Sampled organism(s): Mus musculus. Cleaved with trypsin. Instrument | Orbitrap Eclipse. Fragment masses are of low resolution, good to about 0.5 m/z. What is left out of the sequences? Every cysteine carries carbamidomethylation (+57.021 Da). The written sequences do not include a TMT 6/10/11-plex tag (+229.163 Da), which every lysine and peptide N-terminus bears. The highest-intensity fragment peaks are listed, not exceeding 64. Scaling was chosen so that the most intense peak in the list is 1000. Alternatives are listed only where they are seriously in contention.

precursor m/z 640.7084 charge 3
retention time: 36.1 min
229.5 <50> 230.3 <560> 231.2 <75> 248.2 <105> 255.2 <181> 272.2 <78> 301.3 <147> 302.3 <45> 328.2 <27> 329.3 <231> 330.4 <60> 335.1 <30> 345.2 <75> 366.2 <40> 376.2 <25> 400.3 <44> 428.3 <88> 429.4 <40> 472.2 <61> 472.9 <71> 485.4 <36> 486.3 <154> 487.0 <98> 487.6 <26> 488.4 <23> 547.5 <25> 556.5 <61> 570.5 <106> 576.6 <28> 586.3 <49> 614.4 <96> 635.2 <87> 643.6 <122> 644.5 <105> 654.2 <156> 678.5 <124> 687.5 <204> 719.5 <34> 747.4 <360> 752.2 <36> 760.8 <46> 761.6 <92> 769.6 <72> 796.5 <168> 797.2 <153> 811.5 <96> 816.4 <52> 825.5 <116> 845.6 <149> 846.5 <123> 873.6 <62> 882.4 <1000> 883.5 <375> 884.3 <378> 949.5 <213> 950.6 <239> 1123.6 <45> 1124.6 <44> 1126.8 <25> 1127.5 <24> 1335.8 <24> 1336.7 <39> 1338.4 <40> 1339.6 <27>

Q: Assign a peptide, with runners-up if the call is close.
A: VVGEKPAFSFQPR
Probability correct: 99%
Competing matches: n/a

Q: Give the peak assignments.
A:
272.2  y2+ +PR
949.5  y8+
654.2  y9++ +K
747.4  y11++ +GE
796.5  y12++ +V
329.3  b1+ +V
428.3  b2+ +V
485.4  b3+ +G
614.4  b4+ +E
486.3  b5++ +K
570.5  b7++ +PA
687.5  b9++ +FS
825.5  b11++ +FQ
873.6  b12++ +P
255.2  y2-NH3+
678.5  b9-H2O++
301.3  a1+

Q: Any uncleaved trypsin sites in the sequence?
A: Zero missed sites.

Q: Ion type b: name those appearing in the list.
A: b1, b2, b3, b4, b5, b7, b9, b11 and b12.

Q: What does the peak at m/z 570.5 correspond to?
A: m/z: 570.5 | Ion: b7++ | Description: the first 7 residues (VVGEKPA), charge 2+